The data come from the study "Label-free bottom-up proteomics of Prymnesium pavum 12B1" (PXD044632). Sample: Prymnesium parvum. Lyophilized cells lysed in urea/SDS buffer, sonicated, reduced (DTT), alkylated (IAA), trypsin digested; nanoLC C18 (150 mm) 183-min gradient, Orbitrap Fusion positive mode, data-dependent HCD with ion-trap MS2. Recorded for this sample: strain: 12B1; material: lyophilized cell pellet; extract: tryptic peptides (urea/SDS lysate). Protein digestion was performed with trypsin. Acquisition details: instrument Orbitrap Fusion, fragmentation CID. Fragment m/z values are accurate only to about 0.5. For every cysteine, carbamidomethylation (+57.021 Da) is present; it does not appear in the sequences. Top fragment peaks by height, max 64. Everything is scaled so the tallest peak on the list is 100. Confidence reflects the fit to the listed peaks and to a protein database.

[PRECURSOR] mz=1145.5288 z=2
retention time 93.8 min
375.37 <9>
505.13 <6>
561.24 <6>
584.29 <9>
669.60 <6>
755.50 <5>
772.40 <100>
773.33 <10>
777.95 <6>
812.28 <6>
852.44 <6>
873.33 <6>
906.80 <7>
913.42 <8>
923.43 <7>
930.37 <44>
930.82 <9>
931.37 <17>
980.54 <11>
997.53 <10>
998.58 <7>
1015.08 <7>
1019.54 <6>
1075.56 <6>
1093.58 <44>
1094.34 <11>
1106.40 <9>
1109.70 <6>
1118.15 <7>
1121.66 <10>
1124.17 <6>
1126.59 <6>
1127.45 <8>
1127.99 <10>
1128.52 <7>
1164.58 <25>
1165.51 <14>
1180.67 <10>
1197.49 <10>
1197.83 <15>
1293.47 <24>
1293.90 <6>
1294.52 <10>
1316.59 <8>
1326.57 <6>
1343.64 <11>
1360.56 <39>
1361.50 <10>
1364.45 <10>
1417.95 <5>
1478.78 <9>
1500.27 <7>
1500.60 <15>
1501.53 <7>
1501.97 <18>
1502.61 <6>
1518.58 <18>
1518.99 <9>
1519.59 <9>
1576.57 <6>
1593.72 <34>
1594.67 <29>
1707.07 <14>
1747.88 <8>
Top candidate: DAGINLIDNAEAYGTPNGEAER, near certain
Chemical formula: C95H148N28O38
Precursor error: -3.4 ppm
Intensity explained: 70%
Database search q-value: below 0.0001
Protein: NADP-dependent oxidoreductase domain-containing protein (AB1Y20_005318, A0AB34J3Y8)
Position in protein: 87-108
Order taken from the database: D1-L6, P16-N17, G18-E19, A20-R22
Ion assignments:
375.37 <9> [y3]
505.13 <6> [none]
561.24 <6> [y5]
584.29 <9> [b6]
669.60 <6> [a7]
755.50 <5> [y7-NH3]
772.40 <100> [y7]
773.33 <10> [y7 iso1]
777.95 <6> [none]
812.28 <6> [b8]
852.44 <6> [none]
873.33 <6> [y8]
906.80 <7> [none]
913.42 <8> [y9-NH3]
923.43 <7> [none]
930.37 <44> [y9]
930.82 <9> [none]
931.37 <17> [none]
980.54 <11> [b10-NH3]
997.53 <10> [b10]
998.58 <7> [b10 iso1]
1015.08 <7> [y19-H2O²⁺]
1019.54 <6> [none]
1075.56 <6> [y10-H2O]
1093.58 <44> [y10]
1094.34 <11> [none]
1106.40 <9> [none]
1109.70 <6> [b11-NH3]
1118.15 <7> [none]
1121.66 <10> [none]
1124.17 <6> [none]
1126.59 <6> [b11]
1127.45 <8> [none]
1127.99 <10> [none]
1128.52 <7> [none]
1164.58 <25> [y11]
1165.51 <14> [y11 iso1]
1180.67 <10> [b12-NH3]
1197.49 <10> [none]
1197.83 <15> [b12]
1293.47 <24> [y12]
1293.90 <6> [none]
1294.52 <10> [none]
1316.59 <8> [none]
1326.57 <6> [none]
1343.64 <11> [b13-NH3]
1360.56 <39> [b13]
1361.50 <10> [b13 iso1]
1364.45 <10> [y13]
1417.95 <5> [none]
1478.78 <9> [y14]
1500.27 <7> [none]
1500.60 <15> [b15-H2O]
1501.53 <7> [b15-H2O iso1]
1501.97 <18> [none]
1502.61 <6> [none]
1518.58 <18> [b15]
1518.99 <9> [none]
1519.59 <9> [none]
1576.57 <6> [y15-NH3]
1593.72 <34> [y15]
1594.67 <29> [y15 iso1]
1707.07 <14> [none]
1747.88 <8> [none]